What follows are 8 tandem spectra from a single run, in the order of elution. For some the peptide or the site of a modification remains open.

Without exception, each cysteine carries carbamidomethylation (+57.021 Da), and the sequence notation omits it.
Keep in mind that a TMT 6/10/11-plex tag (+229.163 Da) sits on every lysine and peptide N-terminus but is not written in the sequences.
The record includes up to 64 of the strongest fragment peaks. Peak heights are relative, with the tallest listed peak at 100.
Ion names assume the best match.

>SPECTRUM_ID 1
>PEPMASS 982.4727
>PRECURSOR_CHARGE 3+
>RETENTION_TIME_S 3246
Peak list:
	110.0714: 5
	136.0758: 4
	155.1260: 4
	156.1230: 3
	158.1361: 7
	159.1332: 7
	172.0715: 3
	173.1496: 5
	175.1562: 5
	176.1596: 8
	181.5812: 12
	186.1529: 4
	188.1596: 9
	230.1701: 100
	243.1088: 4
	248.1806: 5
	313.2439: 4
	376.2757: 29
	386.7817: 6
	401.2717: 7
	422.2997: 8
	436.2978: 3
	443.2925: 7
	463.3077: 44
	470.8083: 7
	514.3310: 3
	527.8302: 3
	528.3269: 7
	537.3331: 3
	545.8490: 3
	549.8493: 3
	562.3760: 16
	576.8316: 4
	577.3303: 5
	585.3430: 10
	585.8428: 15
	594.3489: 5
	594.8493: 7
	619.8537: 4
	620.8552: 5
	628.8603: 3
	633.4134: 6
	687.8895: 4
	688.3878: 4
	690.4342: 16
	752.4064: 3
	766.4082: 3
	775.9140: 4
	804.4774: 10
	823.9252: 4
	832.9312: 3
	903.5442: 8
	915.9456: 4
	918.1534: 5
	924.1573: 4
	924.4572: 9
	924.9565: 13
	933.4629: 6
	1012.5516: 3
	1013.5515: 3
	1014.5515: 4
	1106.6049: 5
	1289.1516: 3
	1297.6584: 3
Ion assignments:
- y1, 376.2757
- y2, 463.3077
- y3, 562.3760
- y4, 633.4134
- y5, 690.4342
- y6, 804.4774
- y7, 903.5442
- b2, 443.2925
- b4++, 436.2978
- b5-H3PO4++, 470.8083
- b6-H3PO4++, 527.8302
- b7-H3PO4++, 585.3430
- b8-H3PO4++, 628.8603
- int. NGA, 243.1088
- int. RKAS(ph), 752.4064
- Y immonium, 136.0758
- tag ion, 230.1701
Leading candidate: GRKAS(ph)NDSY(ph)ENSDVNGAVSK, probability 0.50; GRKAS(ph)NDSYENS(ph)DVNGAVSK, probability 0.45

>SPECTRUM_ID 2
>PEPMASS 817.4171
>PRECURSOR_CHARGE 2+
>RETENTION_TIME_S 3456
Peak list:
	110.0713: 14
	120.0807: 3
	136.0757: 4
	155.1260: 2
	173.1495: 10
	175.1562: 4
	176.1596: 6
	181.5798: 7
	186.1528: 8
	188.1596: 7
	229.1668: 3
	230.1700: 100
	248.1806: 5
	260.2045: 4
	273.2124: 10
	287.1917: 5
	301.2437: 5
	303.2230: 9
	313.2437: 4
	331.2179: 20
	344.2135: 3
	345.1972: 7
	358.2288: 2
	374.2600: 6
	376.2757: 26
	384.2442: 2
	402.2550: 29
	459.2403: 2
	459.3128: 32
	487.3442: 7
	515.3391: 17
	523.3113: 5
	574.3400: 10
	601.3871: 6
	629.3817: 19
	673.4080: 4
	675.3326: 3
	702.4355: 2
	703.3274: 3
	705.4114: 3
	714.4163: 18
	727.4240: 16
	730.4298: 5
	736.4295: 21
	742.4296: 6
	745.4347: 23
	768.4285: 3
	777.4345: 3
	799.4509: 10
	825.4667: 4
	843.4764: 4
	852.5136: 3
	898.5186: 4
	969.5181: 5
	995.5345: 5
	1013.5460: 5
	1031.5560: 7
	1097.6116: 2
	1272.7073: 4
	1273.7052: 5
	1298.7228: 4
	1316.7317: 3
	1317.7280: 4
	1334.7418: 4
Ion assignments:
- y1, 376.2757
- y2, 523.3113
- b1, 331.2179
- b2, 402.2550
- b3, 515.3391
- b4, 629.3817
- b5, 730.4298
- y2-CH4SO, 459.3128
- y3-CH4SO, 574.3400
- y4-CH4SO, 673.4080
- b2-H2O, 384.2442
- b6-H3PO4, 799.4509
- b7-H3PO4, 898.5186
- b8-H3PO4, 1013.5460
- a1, 303.2230
- a2, 374.2600
- a3, 487.3442
- a4, 601.3871
- a5, 702.4355
- precursor-H3PO4++, 768.4285
- tag ion, 230.1700
Leading candidate: TALNTS(ph)VDM(ox)K, probability 0.98
Intensity explained: 55% | Order not shown by the fragments: S6-D8

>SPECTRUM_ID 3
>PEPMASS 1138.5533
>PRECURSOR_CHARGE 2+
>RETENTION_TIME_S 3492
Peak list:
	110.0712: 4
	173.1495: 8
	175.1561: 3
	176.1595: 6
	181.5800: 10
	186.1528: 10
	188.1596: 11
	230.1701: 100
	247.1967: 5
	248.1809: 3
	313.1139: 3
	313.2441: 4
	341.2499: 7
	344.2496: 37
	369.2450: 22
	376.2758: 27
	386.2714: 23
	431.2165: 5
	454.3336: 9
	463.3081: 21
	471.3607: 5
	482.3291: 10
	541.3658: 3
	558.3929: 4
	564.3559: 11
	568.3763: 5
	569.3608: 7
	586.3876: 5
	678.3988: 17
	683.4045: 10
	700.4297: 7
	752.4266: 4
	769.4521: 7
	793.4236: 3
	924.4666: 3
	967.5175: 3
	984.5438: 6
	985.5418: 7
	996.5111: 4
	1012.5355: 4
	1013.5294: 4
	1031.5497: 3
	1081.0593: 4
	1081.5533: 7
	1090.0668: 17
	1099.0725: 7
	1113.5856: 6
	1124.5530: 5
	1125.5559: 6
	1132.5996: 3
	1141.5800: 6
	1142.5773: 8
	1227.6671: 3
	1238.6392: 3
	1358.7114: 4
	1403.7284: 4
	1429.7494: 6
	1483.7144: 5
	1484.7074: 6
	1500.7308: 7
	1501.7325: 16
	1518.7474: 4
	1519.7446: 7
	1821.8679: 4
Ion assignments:
- y1, 376.2758
- y2, 463.3081
- y3, 564.3559
- y4, 678.3988
- y5, 793.4236
- y6, 924.4666
- b1, 386.2714
- b3, 586.3876
- b4, 700.4297
- b2-NH3, 482.3291
- b3-H2O, 568.3763
- b3-NH3, 569.3608
- b4-NH3, 683.4045
- b5-H3PO4, 769.4521
- b7-H3PO4, 1012.5355
- b8-H3PO4, 1141.5800
- b11-H3PO4, 1500.7308
- a2, 471.3607
- a3, 558.3929
- tag ion, 230.1701
- b8-H3PO4 M+1, 1142.5773
Leading candidate: RLSNS(ph)NEELMDNTSK, probability 0.99
Intensity explained: 50% | Order not shown by the fragments: L2-S3, S5-L9

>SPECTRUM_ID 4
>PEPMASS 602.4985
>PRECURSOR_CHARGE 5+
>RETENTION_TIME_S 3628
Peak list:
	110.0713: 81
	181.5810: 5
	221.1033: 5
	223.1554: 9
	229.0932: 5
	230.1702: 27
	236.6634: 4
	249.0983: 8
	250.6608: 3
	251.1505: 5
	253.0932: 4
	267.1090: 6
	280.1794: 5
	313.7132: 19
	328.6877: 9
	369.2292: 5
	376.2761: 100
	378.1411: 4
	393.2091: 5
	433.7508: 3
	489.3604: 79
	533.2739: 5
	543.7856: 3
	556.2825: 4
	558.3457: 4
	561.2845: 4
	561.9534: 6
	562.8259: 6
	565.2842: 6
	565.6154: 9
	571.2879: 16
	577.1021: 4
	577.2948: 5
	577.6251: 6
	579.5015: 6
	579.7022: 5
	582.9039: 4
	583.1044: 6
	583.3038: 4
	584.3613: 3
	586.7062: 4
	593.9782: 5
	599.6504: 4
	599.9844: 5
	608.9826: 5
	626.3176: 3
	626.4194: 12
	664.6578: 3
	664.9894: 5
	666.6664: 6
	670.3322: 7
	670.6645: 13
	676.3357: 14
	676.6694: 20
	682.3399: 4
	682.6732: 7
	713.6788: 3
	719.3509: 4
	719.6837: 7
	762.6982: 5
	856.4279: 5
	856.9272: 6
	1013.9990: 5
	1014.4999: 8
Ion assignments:
- y1, 376.2761
- y2, 489.3604
- y3, 626.4194
- y3++, 313.7132
- y7++, 543.7856
- b2++, 250.6608
- y4-H2O++, 369.2292
- y5-H2O++, 433.7508
- b4-H3PO4++, 328.6877
- b5-H3PO4++, 393.2091
- b12-H3PO4++, 856.4279
- b15-H3PO4++, 1013.9990
- precursor-H3PO4^5, 582.9039
- int. IH-CO, 223.1554
- int. NN, 229.0932
- int. EH-H2O, 249.0983
- int. IH, 251.1505
- int. EH, 267.1090
- H immonium, 110.0713
- tag ion, 230.1702
- precursor-H3PO4^5 M+1, 583.1044
- precursor-H3PO4^5 M+2, 583.3038
- b12-H3PO4++ M+1, 856.9272
- b15-H3PO4++ M+1, 1014.4999
Leading candidate: RNSS(ph)EEYRIHNNISDEEHIK, probability 0.60; RNS(ph)SEEYRIHNNISDEEHIK, probability 0.35

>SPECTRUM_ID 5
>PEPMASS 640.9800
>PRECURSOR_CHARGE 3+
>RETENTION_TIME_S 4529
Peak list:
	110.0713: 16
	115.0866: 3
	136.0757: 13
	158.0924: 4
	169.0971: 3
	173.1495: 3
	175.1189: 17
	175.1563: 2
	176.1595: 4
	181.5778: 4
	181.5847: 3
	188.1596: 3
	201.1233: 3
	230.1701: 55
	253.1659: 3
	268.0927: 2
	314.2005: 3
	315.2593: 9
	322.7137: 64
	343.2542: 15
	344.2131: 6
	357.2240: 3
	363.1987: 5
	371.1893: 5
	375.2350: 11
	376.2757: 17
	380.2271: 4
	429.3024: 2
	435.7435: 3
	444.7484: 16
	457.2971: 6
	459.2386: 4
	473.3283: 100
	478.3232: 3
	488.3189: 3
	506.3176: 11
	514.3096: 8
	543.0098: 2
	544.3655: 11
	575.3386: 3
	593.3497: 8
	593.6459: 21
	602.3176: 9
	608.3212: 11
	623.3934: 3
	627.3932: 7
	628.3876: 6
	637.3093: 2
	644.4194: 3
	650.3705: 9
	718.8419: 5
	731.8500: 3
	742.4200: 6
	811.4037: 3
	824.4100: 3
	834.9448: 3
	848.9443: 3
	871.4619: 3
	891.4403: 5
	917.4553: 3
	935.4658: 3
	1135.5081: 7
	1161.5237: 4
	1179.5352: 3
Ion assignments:
- y1, 175.1189
- y3, 375.2350
- y5, 644.4194
- y5++, 322.7137
- y6++, 380.2271
- y7++, 444.7484
- b1, 343.2542
- b2, 506.3176
- b3, 593.3497
- b4, 650.3705
- y1-NH3, 158.0924
- y3-H2O, 357.2240
- y4-NH3, 514.3096
- y5-NH3, 627.3932
- y5-NH3++, 314.2005
- y6-NH3, 742.4200
- y7-NH3, 871.4619
- y7-H2O++, 435.7435
- b3-H2O, 575.3386
- b7-H3PO4, 935.4658
- b9-H3PO4, 1179.5352
- a1, 315.2593
- a2, 478.3232
- precursor-H3PO4+++, 608.3212
- int. SL, 201.1233
- Y immonium, 136.0757
- tag ion, 230.1701
Leading candidate: LYSGTS(ph)DEDLRSLR, probability 0.60; LYSGT(ph)SDEDLRSLR, probability 0.40

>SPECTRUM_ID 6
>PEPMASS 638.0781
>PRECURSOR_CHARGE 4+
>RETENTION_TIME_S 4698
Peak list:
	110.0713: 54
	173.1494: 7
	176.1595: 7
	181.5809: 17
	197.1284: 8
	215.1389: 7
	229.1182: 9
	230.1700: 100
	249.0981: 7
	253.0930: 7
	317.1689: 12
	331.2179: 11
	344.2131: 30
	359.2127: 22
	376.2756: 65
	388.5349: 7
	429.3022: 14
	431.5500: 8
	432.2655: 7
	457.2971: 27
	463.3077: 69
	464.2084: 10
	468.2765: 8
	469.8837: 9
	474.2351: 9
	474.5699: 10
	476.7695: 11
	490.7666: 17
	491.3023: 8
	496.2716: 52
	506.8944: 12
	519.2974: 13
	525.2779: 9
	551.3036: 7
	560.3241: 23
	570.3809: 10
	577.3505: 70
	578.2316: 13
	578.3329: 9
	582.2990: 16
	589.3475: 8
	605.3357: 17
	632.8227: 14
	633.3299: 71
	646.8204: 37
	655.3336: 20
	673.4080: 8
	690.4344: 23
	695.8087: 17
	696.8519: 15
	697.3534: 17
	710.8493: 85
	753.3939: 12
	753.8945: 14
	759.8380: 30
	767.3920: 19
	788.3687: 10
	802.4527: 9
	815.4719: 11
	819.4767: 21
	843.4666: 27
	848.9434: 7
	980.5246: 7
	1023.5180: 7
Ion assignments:
- y1, 376.2756
- y2, 463.3077
- y3, 577.3505
- y4, 690.4344
- y5, 819.4767
- b1, 359.2127
- b2, 496.2716
- b3, 633.3299
- b3++, 317.1689
- b5, 843.4666
- b6, 980.5246
- b6++, 490.7666
- b9++, 695.8087
- b9+++, 464.2084
- b10++, 759.8380
- b10+++, 506.8944
- y3-NH3, 560.3241
- y4-NH3, 673.4080
- y5-NH3, 802.4527
- b7-H3PO4++, 525.2779
- b8-H3PO4++, 582.2990
- b9-H3PO4++, 646.8204
- b10-H3PO4++, 710.8493
- b11-H3PO4++, 767.3920
- a1, 331.2179
- a2, 468.2765
- a3, 605.3357
- a5, 815.4719
- int. VE, 229.1182
- H immonium, 110.0713
- tag ion, 230.1700
Leading candidate: EHHPIHS(ph)NEQIVELNSK, probability 0.99
Intensity explained: 71% | Order not shown by the fragments: P4-I5, S7-E9, I11-V12

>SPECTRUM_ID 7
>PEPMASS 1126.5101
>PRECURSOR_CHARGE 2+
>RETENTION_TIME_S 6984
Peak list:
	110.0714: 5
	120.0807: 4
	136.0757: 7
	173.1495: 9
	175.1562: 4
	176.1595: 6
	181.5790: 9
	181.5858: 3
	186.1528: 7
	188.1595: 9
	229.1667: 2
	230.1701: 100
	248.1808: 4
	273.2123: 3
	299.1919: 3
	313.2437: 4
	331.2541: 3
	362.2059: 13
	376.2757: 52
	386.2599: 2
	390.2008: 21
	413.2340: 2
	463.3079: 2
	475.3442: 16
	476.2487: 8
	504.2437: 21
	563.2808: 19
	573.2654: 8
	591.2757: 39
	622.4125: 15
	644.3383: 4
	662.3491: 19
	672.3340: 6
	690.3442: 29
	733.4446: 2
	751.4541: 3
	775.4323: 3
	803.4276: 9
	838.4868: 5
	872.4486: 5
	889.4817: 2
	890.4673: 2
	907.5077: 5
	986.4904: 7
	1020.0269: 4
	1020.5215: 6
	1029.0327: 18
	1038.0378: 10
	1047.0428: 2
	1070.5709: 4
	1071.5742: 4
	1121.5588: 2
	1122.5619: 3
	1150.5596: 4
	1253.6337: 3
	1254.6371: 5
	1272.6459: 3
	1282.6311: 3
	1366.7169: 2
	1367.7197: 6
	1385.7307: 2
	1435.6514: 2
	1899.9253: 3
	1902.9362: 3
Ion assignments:
- y1, 376.2757
- y2, 475.3442
- y3, 622.4125
- y4, 751.4541
- y5, 838.4868
- b1, 390.2008
- b2, 504.2437
- b3, 591.2757
- b4, 690.3442
- b5, 803.4276
- y4-H2O, 733.4446
- y6-H3PO4, 907.5077
- y7-H3PO4, 1070.5709
- b3-H2O, 573.2654
- b4-H2O, 672.3340
- b6-H3PO4, 872.4486
- b7-H3PO4, 986.4904
- a1, 362.2059
- a2, 476.2487
- a3, 563.2808
- a4, 662.3491
- a5, 775.4323
- F immonium, 120.0807
- Y immonium, 136.0757
- tag ion, 230.1701
- y7-H3PO4 M+1, 1071.5742
Leading candidate: CNSVIS(ph)NYS(ph)SEFVK, probability 0.95
Intensity explained: 72% | Order not shown by the fragments: S6-S9

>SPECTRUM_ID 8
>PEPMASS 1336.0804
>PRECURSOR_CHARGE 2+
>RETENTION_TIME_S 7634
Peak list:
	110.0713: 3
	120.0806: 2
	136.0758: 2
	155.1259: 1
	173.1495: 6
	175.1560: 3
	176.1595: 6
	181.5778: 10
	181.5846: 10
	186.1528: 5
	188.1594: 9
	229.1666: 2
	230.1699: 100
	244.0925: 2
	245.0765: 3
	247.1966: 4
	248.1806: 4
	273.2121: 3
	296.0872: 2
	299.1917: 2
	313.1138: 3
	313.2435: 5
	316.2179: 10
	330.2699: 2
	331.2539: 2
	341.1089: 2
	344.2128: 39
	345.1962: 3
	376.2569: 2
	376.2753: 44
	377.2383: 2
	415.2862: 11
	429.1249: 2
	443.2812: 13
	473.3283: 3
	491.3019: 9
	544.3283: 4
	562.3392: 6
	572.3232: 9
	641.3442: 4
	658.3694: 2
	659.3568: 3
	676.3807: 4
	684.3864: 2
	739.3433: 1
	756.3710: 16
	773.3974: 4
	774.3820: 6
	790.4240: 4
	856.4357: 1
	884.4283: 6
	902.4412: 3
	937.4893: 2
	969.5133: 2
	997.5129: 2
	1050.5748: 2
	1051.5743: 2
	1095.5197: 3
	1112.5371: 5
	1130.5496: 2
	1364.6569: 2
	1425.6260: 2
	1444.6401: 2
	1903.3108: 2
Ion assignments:
- y1, 376.2753
- y2, 491.3019
- y3, 562.3392
- y4, 676.3807
- y5, 790.4240
- y6, 937.4893
- y7, 1050.5748
- b1, 344.2128
- b2, 443.2812
- b3, 572.3232
- y4-H2O, 658.3694
- y4-NH3, 659.3568
- y5-NH3, 773.3974
- b4-H3PO4, 641.3442
- b5-H3PO4, 756.3710
- b6-H3PO4, 884.4283
- b7-H3PO4, 997.5129
- b8-H3PO4, 1112.5371
- a1, 316.2179
- a2, 415.2862
- a3, 544.3283
- int. DQ, 244.0925
- int. DE, 245.0765
- F immonium, 120.0806
- tag ion, 230.1699
- y7 M+1, 1051.5743
Leading candidate: NVES(ph)DQLDES(ph)DLFNNADK, probability 0.99
Intensity explained: 71% | Order not shown by the fragments: S4-D11

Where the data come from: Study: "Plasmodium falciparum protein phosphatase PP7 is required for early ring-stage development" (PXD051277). organism=Plasmodium falciparum 3D7. The study examines the role of the calcium-dependent phosphatase PP7 in asexual blood-stage Plasmodium falciparum using a rapamycin-inducible DiCre gene disruption line. Schizonts from vehicle (DMSO) and rapamycin-treated PP7-HA:loxP parasites (five replicates each) were pooled into one TMT10plex set for phosphoproteomics, so each run mixes both conditions. Saponin-lysed schizont pellets, urea lysis, LysC/trypsin digestion, TMT10plex labelling and pooling, SMOAC (TiO2 then Fe-NTA) phosphopeptide enrichment, basic reversed-phase fractionation; Orbitrap Eclipse with HCD MS2 or SPS-MS3 acquisition. enzyme=trypsin. Acquisition: HCD on Orbitrap Eclipse.